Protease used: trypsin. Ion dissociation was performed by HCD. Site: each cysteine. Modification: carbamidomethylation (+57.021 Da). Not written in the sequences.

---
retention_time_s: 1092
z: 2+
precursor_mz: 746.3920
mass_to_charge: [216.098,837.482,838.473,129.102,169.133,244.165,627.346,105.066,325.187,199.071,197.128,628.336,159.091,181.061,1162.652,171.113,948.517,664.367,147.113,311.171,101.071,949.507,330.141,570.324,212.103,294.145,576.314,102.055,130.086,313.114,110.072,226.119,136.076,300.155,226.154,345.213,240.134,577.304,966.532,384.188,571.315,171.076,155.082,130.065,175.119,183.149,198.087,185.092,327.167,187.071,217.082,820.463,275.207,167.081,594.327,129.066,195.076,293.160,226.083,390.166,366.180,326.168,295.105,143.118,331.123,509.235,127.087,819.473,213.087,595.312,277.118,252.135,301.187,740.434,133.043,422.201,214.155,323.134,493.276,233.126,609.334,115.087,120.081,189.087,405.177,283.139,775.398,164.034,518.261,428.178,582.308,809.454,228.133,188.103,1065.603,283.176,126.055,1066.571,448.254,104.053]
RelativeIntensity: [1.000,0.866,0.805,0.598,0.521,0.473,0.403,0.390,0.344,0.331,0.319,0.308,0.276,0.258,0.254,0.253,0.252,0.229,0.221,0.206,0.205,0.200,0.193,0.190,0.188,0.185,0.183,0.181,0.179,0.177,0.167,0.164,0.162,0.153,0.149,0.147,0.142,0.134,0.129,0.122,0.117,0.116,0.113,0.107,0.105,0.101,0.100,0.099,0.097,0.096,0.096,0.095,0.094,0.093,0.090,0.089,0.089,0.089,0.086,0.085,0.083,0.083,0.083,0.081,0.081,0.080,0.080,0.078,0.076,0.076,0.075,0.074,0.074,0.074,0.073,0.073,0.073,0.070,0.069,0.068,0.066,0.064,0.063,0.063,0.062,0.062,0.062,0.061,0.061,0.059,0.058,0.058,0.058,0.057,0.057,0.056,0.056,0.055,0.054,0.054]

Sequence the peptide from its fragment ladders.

Converting the precursor at m/z 746.3920 (2+) to neutral mass gives 1490.769 Da.

y series, C-terminal residue first, counted from water plus a proton (19.018):
y1 147.113: +128.095 = K
y2 244.165: +97.052 = P
y3 345.213: +101.048 = T
y5 570.324: +225.111 = a gap that could be P + Q
y6 627.346: +57.022 = G
y7 740.434: +113.088 = L/I
y8 837.482: +97.048 = P
y9 966.532: +129.050 = maybe E
y10 1065.603: +99.071 = V
y11 1162.652: +97.049 = P
Taking the last y ion from MH+ leaves 329.12 = a gap that this step does not resolve

b ladder from the N-terminus, baseline proton = 1.007:
b2 216.098: +215.091 = a gap that could be N + T, or Q + S
b3 330.141: +114.043 = N

These singly charged ions give only part of the sequence: <215.091>NPV<129.050>PLG<225.111>TPK. I and L are not distinguished.

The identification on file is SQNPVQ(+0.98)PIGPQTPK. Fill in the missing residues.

215.091: SQ, 215.091 by calculation
129.050: Q(+0.98), 129.043 by calculation
225.111: PQ, 225.111 by calculation
Peptide mass: 1490.773 Da (calculated).

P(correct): 0.99
Fragment ions:
y1 147.113
y2 244.165
y3 345.213
y5 570.324
y6 627.346
y7 740.434
y8 837.482
y9 966.532
y10 1065.603
y11 1162.652
b2 216.098
b3 330.141
y1-H2O 129.102
y1-NH3 130.086
y2-H2O 226.154
y6-H2O 609.334
y8-H2O 819.473
y8-NH3 820.463
y9-H2O 948.517
y9-NH3 949.507
b2-H2O 198.087
b2-NH3 199.071
b3-NH3 313.114
b5-NH3 509.235
a2 188.103
GPQ internal 283.139
NPV internal 311.171
PVQ(+0.98) internal 326.168
PQT internal 327.167
GPQT internal 384.188
PIGPQ internal 493.276
PIGPQT internal 594.327
immonium Q 101.071